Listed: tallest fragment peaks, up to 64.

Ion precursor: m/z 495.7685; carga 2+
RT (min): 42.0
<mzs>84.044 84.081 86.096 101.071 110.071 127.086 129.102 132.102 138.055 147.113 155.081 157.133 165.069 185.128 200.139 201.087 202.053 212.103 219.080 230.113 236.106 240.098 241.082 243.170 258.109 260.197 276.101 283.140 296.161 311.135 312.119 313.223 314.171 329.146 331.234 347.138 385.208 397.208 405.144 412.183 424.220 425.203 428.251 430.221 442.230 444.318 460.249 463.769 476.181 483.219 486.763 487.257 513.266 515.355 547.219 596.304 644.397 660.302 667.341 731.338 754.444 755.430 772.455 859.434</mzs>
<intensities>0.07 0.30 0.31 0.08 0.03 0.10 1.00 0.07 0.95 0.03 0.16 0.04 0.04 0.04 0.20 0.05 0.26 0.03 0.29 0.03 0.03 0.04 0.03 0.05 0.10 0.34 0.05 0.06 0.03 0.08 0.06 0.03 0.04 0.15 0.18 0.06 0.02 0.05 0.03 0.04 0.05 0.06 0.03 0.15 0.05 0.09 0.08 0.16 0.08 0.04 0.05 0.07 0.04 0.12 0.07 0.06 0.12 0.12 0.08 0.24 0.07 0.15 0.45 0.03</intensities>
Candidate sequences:
1. AM[Oxidation]QEALAKL	99%
Calculated monoisotopic mass: 989.5216 Da
Precursor error: +0.9 ppm
Matched intensity: 66%
Cleavages seen: 8 of 8
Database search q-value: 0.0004
Protein: Eukaryotic translation initiation factor 5B (EIF5B, O60841)
Location: 343-351
Protein's organism: Homo sapiens
Neutral mass: 989.522 Da
Order not fixed by the main ion series: none
Fragment assignments:
* 84.044 = imm. E-H2O
* 84.081 = imm. K-NH3
* 86.096 = imm. L/I
* 101.071 = imm. Q
* 132.102 = y1
* 155.081 = b2-CH4SO
* 157.133 = int. AL-CO
* 185.128 = int. AL
* 200.139 = int. AK
* 201.087 = int. EA
* 219.080 = b2
* 230.113 = int. QE-CO
* 240.098 = int. QE-H2O
* 243.170 = y2-NH3
* 258.109 = int. QE
* 260.197 = y2
* 276.101 = int. M[Oxidation]Q
* 283.140 = b3-CH4SO
* 296.161 = int. EAL-H2O
* 311.135 = int. QEA-H2O
* 313.223 = y3-H2O
* 314.171 = int. EAL
* 329.146 = int. QEA
* 331.234 = y3
* 347.138 = b3
* 385.208 = int. EALA
* 405.144 = int. M[Oxidation]QE
* 412.183 = b4-CH4SO
* 428.251 = y8-CH4SO(2+)
* 430.221 = b8(2+)
* 442.230 = int. QEAL
* 444.318 = y4
* 460.249 = y8(2+)
* 463.769 = precursor-CH4SO(2+)
* 476.181 = b4
* 483.219 = b5-CH4SO
* 486.763 = precursor-H2O(2+)
* 487.257 = precursor-NH3(2+)
* 515.355 = y5
* 547.219 = b5
* 596.304 = b6-CH4SO
* 644.397 = y6
* 660.302 = b6
* 667.341 = b7-CH4SO
* 731.338 = b7
* 754.444 = y7-H2O
* 755.430 = y7-NH3
* 772.455 = y7
* 859.434 = b8

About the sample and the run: Material from Homo sapiens was analysed. Prep note: protease digestion skipped. Instrument = Orbitrap Fusion; fragmentation = HCD.